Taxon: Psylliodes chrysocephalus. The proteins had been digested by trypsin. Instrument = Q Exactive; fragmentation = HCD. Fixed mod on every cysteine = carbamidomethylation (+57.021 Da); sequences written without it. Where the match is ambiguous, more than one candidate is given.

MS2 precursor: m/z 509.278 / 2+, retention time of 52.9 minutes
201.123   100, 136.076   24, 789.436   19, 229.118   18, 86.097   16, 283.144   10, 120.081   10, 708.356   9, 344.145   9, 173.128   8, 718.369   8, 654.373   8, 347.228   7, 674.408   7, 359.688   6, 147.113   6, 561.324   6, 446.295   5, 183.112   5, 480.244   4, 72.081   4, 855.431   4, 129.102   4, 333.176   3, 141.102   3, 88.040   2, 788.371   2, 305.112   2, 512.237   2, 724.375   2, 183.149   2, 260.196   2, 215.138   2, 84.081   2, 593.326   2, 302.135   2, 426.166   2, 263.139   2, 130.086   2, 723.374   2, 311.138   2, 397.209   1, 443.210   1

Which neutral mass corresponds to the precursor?
1016.541 Da [(m/z − 1.00728) × 2].

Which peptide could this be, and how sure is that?
DLDLDVSIK [very high]

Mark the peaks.
V immonium = 72.08; K-NH3 immonium = 84.08; L/I immonium = 86.10; a1 = 88.04; y1-H2O = 129.10; y1-NH3 = 130.09; y1 = 147.11; a2 = 201.12; y4-NH3++ = 215.14; b2 = 229.12; y2 = 260.20; int. DVS = 302.14; b3 = 344.15; y3 = 347.23; int. DLDV = 443.21; y4 = 446.30; y5 = 561.32; y6 = 674.41; y7 = 789.44
Another precursor seems to contribute: YFDIFGEK, charge 2, m/z 509.75; its peaks: b2 = 311.14; y3 = 333.18; b3 = 426.17; y4 = 480.24; y5 = 593.33; y6 = 708.36